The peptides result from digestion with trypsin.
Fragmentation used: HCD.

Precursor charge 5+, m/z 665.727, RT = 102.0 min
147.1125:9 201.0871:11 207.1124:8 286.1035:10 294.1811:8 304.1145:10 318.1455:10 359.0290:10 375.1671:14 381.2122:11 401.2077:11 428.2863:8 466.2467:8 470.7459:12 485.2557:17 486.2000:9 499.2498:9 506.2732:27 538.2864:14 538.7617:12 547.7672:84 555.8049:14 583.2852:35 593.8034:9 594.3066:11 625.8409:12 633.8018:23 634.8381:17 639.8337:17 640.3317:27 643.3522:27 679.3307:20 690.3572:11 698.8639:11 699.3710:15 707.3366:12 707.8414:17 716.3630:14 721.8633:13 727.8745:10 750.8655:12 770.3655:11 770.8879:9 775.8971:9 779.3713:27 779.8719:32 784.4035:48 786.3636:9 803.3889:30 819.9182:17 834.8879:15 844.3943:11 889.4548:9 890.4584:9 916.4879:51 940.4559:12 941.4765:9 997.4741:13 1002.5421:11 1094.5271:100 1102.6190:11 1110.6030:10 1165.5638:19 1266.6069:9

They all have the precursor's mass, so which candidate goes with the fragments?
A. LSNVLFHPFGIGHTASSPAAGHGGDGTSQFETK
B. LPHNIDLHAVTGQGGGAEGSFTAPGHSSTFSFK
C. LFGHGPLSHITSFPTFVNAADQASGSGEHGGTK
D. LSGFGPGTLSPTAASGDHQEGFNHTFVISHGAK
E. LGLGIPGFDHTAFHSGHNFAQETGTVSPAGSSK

B, peptide LPHNIDLHAVTGQGGGAEGSFTAPGHSSTFSFK. For the b and y ions, the match counts are 1 for A, 27 for B, 1 for C, 2 for D and 3 for E.

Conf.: 99%
Ion assignments: y1 = 147.1125; y2 = 294.1811; y3 = 381.2122; y6 = 716.3630; y7 = 803.3889; y8 = 940.4559; y9 = 997.4741; y10 = 1094.5271; y10 2+ = 547.7672; y11 = 1165.5638; y11 2+ = 583.2852; y12 = 1266.6069; y12 2+ = 633.8018; y13 2+ = 707.3366; y14 2+ = 750.8655; y15 2+ = 779.3713; b6 = 690.3572; b8 2+ = 470.7459; b9 2+ = 506.2732; b10 = 1110.6030; b10 2+ = 555.8049; b12 2+ = 634.8381; b13 2+ = 698.8639; b13 3+ = 466.2467; b14 3+ = 485.2557; b16 2+ = 784.4035; b17 2+ = 819.9182; y7-NH3 = 786.3636; y10-H2O 2+ = 538.7617; y15-H2O 2+ = 770.3655; y16-H2O 2+ = 834.8879; b12-H2O 2+ = 625.8409; b16-NH3 2+ = 775.8971; internal-AE = 201.0871; b13 2+ 13C = 699.3710; y13 2+ 13C = 707.8414; y15 2+ 13C = 779.8719